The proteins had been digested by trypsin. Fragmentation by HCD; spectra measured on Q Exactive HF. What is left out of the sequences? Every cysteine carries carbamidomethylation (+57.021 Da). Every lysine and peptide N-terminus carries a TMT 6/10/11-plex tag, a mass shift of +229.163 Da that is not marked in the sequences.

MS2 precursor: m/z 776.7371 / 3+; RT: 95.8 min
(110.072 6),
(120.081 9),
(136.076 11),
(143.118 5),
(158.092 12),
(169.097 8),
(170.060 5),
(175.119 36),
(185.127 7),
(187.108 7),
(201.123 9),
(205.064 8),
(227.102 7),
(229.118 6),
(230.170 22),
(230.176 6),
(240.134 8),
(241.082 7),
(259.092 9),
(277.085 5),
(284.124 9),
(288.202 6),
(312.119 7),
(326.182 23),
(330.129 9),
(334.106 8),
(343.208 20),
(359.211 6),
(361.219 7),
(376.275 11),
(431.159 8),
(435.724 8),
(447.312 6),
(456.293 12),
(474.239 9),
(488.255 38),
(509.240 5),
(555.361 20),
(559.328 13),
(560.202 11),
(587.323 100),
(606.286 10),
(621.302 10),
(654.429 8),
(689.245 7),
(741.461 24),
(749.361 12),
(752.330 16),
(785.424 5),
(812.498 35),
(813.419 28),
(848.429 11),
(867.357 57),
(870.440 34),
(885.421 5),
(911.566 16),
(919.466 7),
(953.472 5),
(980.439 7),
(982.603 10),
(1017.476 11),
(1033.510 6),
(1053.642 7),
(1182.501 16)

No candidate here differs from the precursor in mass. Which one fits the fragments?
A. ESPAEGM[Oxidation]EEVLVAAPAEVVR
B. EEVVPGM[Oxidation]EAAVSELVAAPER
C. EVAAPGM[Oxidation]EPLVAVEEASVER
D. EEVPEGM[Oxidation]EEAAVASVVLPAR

EEVPEGM[Oxidation]EEAAVASVVLPAR, labeled D.

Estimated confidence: confident, 99%
What each peak is:
y1-NH3 158.09
PA internal 169.10
y1 175.12
SV internal 187.11
EV-CO internal 201.12
GM[Oxidation] internal 205.06
PE internal 227.10
EV internal 229.12
intact tag 230.17
EE-H2O internal 241.08
EE internal 259.09
M[Oxidation]E internal 277.09
PEG internal 284.12
EEA-H2O internal 312.12
y3-NH3 326.18
EEA internal 330.13
EGM[Oxidation] internal 334.11
y3 343.21
b1 359.21
PEGM[Oxidation] internal 431.16
y4 456.29
b2 488.26
y5 555.36
a3 559.33
PEGM[Oxidation]E internal 560.20
b3 587.32
y6 654.43
PEGM[Oxidation]EE internal 689.25
y7 741.46
a5 785.42
y8 812.50
b5 813.42
b6 870.44
y9 911.57
b7-CH4SO 953.47
y10 982.60
b7 1017.48
y11 1053.64